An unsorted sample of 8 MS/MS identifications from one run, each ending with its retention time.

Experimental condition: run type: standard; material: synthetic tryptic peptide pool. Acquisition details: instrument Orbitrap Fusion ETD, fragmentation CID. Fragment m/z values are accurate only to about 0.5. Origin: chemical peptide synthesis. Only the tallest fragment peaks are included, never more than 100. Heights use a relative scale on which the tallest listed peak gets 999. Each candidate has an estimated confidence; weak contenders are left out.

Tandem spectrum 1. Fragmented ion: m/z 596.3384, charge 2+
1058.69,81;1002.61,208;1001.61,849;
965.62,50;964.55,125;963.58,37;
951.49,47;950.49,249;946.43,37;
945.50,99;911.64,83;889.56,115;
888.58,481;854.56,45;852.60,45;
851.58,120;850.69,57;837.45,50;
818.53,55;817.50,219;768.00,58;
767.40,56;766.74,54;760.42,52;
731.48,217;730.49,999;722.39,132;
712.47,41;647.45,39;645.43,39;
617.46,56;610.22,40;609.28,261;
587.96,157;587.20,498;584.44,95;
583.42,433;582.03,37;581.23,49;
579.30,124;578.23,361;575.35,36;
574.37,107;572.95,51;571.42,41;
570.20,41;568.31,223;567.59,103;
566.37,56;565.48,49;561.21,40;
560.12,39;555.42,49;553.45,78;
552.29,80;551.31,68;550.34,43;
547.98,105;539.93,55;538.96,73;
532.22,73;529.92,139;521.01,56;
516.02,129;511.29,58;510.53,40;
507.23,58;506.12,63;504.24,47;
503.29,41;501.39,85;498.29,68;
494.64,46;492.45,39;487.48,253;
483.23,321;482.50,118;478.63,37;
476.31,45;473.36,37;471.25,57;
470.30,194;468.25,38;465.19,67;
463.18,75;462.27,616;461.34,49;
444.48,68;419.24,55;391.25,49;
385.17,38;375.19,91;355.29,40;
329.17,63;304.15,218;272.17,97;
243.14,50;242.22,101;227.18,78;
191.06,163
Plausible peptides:
* IKLDLFSALGD: 99%
Annotation:
730.49 → b6
1001.61 → b9
462.27 → y5
587.20 → parent-18^2
888.58 → b8
583.42 → b5
609.28 → y6
950.49 → y9
817.50 → b7
304.15 → y3
731.48 → b6 iso1
1002.61 → b9 iso1
470.30 → b4
191.06 → y2
529.92 → b10^2
722.39 → y7
889.56 → b8 iso1
242.22 → b2
584.44 → b5 iso1
375.19 → y4
501.39 → b9^2
1058.69 → b10
463.18 → y5 iso1
471.25 → b4 iso1
566.37 → b5-17
818.53 → b7 iso1
837.45 → y8
555.42 → a5
951.49 → y9 iso1
712.47 → b6-18
355.29 → b3
610.22 → y6 iso1
Eluted at 56.6 min

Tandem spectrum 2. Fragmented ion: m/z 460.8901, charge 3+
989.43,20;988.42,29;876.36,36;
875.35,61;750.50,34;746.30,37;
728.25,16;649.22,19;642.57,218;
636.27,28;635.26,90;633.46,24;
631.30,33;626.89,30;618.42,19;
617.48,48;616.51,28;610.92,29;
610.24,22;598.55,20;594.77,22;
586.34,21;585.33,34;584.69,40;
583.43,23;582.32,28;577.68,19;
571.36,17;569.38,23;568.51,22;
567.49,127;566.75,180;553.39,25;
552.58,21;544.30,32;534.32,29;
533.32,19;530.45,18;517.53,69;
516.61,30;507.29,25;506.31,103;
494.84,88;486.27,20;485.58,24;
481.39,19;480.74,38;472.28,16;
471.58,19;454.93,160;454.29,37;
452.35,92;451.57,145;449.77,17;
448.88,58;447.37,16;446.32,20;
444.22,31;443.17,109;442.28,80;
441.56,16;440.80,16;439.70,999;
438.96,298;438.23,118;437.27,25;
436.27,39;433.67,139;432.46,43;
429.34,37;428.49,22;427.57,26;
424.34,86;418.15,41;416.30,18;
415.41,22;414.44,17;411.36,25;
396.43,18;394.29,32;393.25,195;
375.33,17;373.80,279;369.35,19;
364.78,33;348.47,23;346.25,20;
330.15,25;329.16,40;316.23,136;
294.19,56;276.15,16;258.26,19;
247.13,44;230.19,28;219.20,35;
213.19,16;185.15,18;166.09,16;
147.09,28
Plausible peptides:
* PDRFDDELVM[+15.9949]K: 99%
Annotation:
373.80 → b6^2
642.57 → y10^2
393.25 → y3
454.93 → parent-18^3
433.67 → y7^2
316.23 → b5^2
438.23 → b7^2
506.31 → y4
635.26 → y5
494.84 → b8^2
424.34 → y7-18^2
875.35 → b7
294.19 → y2
746.30 → b6
876.36 → b7 iso1
750.50 → y6
631.30 → b5
544.30 → b9^2
394.29 → y3 iso1
988.42 → b8
147.09 → y1
636.27 → y5 iso1
507.29 → y4 iso1
989.43 → b8 iso1
Eluted at 28.4 min

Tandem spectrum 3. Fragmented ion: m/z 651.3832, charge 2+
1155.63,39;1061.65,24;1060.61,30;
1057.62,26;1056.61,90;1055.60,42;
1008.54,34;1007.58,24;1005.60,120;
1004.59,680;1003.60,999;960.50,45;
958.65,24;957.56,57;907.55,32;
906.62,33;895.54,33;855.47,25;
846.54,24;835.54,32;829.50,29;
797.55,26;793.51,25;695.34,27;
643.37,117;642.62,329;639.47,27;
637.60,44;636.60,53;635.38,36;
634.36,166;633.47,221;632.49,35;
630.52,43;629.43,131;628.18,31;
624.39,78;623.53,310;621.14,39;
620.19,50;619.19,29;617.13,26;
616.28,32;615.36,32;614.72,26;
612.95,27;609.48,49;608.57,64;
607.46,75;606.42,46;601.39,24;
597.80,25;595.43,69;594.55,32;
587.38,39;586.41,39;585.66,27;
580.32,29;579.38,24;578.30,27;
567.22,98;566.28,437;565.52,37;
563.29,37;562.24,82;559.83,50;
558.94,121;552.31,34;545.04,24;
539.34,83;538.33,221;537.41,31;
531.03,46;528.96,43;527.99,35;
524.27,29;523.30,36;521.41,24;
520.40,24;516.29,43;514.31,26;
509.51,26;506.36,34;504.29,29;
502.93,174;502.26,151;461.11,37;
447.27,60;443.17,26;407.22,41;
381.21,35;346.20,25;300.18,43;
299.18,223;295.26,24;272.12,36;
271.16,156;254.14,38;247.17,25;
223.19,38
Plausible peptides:
* ALNPADITVLFK: 98%
Annotation:
1003.60 → y9
1004.59 → y9 iso1
642.62 → parent-18^2
299.18 → b3
271.16 → a3
502.26 → y9^2
607.46 → y5
407.22 → y3
1155.63 → b11
506.36 → y4
1008.54 → b10
906.62 → y8
895.54 → b9
835.54 → y7
695.34 → b7
Eluted at 54.8 min

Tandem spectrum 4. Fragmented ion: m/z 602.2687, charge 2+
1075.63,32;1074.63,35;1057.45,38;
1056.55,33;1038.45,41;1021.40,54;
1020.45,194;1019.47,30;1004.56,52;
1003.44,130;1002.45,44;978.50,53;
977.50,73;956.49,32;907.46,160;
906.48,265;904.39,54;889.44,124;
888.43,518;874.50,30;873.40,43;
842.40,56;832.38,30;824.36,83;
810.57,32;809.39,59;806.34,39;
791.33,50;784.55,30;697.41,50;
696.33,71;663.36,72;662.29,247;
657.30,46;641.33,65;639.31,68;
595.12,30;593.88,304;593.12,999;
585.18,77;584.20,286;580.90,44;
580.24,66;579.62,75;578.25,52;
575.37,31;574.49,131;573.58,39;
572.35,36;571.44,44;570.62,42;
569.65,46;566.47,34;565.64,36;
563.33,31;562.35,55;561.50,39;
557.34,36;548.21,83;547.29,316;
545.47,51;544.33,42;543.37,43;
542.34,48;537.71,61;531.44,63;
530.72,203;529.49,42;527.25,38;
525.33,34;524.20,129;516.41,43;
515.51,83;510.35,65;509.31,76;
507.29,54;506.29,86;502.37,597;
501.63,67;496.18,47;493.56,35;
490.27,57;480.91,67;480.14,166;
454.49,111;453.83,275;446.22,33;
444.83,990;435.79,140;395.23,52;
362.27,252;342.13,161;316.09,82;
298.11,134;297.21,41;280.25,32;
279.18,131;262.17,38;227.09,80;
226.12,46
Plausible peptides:
* EADPEDGKPVM[+15.9949]: 99%
Annotation:
593.12 → parent-18^2
444.83 → y8^2
502.37 → y9^2
888.43 → y8
547.29 → y5
362.27 → y3
662.29 → y6
1020.45 → b10-18
435.79 → y8-18^2
298.11 → b3-18
1003.44 → y9
524.20 → b5-18
889.44 → y8 iso1
824.36 → b8-18
548.21 → y5 iso1
316.09 → b3
663.36 → y6 iso1
696.33 → b7-18
639.31 → b6-18
490.27 → y4
842.40 → b8
1004.56 → y9 iso1
395.23 → b4-18
791.33 → y7
657.30 → b6
1038.45 → b10
1057.45 → y10-17
525.33 → b5-18 iso1
1056.55 → y10-18
Eluted at 15.9 min

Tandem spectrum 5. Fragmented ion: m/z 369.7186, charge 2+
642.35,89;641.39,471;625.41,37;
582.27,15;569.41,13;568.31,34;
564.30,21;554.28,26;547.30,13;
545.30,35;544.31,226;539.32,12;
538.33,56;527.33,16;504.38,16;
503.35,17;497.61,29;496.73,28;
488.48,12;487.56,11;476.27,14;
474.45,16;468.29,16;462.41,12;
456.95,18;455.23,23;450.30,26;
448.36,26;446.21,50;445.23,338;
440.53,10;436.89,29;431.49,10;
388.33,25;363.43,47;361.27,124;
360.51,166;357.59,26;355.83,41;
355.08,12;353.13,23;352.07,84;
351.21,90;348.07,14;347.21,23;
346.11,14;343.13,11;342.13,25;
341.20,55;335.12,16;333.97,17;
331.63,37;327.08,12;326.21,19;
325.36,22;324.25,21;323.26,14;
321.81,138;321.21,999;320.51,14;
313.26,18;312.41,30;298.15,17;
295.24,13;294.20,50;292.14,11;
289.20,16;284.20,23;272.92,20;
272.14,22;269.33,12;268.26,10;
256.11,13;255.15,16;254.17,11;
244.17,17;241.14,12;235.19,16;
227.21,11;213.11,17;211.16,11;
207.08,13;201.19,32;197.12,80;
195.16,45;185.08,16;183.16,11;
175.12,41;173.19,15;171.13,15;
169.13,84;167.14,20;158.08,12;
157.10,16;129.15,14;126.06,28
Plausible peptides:
* PPVGVNR: 99%
Annotation:
321.21 → y6^2
641.39 → y6
445.23 → y4
544.31 → y5
360.51 → parent-18^2
351.21 → b4
642.35 → y6 iso1
294.20 → b3
446.21 → y4 iso1
195.16 → b2
175.12 → y1
545.30 → y5 iso1
450.30 → b5
388.33 → y3
272.14 → y2-17
564.30 → b6
Eluted at 28.2 min

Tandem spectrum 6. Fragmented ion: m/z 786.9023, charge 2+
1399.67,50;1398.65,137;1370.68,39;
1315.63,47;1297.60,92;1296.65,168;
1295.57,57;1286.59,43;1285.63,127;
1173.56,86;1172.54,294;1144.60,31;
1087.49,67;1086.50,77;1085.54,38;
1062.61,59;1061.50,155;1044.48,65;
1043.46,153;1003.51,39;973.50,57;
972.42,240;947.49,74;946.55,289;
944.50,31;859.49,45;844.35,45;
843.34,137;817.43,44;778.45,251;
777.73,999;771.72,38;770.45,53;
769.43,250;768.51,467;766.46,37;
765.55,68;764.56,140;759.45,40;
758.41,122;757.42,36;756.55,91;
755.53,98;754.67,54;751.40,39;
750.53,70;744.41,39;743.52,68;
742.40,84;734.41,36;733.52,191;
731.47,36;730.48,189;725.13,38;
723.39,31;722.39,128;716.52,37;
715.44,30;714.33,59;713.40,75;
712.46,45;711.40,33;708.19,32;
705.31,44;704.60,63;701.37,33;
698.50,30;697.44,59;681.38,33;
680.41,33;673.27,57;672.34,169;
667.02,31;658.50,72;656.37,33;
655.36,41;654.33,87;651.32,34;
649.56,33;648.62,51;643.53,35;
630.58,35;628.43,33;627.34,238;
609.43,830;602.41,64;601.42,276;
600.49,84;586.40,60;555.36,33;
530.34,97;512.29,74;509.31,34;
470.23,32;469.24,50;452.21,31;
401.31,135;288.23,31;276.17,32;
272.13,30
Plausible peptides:
* [+42.0106]-VVDRDSEEAEIIR: 85%
Annotation:
777.73 → parent-18^2
609.43 → y10^2
1172.54 → b10
946.55 → y8
601.42 → y5
972.42 → b8
627.34 → b5
730.48 → y6
1061.50 → y9
1043.46 → b9
843.34 → b7
1398.65 → b12
401.31 → y3
1285.63 → b11
530.34 → y4
1173.56 → b10 iso1
600.49 → y10-18^2
713.40 → y6-17
512.29 → b4
947.49 → y8 iso1
602.41 → y5 iso1
1062.61 → y9 iso1
973.50 → b8 iso1
1399.67 → b12 iso1
1315.63 → y11-17
859.49 → y7
712.46 → y6-18
844.35 → b7 iso1
1286.59 → b11 iso1
1370.68 → a12
731.47 → y6 iso1
628.43 → b5 iso1
288.23 → y2
944.50 → a8
Eluted at 36.1 min

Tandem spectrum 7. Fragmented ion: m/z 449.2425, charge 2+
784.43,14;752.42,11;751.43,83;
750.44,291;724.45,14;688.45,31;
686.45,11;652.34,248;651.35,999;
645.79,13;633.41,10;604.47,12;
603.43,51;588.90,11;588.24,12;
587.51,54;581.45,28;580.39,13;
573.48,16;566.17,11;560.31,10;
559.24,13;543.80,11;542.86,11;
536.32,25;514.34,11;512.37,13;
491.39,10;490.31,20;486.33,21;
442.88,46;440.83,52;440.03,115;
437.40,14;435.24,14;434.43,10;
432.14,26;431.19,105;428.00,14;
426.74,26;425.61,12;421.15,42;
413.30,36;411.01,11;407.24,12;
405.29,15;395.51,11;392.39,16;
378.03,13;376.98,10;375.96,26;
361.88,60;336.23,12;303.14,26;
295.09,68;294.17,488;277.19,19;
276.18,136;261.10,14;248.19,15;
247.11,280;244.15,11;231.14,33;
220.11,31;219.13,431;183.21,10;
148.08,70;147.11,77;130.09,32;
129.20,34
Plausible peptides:
* FVDKLFE: 90%
Annotation:
651.35 → y5
219.13 → a2
750.44 → y6 or b6
247.11 → b2
652.34 → y5 iso1
440.03 → parent-18^2
148.08 → y1
603.43 → b5
536.32 → y4
490.31 → b4
604.47 → b5 iso1
Eluted at 40.6 min

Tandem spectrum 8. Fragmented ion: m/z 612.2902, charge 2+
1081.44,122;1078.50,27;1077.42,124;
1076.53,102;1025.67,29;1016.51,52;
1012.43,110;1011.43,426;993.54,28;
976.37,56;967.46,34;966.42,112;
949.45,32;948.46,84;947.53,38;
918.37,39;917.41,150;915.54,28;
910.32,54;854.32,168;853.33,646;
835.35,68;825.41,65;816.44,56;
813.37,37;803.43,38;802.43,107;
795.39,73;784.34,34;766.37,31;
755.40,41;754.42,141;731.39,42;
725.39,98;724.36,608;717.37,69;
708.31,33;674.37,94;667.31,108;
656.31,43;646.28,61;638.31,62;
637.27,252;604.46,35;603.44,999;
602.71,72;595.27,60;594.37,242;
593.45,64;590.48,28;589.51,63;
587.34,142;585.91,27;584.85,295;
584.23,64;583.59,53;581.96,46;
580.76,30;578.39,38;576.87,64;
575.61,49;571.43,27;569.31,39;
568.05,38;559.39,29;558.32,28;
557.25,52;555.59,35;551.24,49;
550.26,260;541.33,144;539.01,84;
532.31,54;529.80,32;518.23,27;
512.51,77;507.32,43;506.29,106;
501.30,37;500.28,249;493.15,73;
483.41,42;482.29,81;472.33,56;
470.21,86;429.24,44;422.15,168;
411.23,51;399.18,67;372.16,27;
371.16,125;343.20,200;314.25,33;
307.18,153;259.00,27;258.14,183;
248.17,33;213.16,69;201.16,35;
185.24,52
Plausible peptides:
* IVTDSDSKTEE: 99%
Annotation:
603.44 → parent-18^2
1011.43 → y9
1012.43 → y9 iso1
506.29 → y4
1076.53 → b10
539.01 → b10^2
795.39 → y7
213.16 → b2
910.32 → y8
185.24 → a2
411.23 → b4-18
429.24 → b4
507.32 → y4 iso1
947.53 → b9
314.25 → b3
708.31 → y6
Eluted at 15.2 min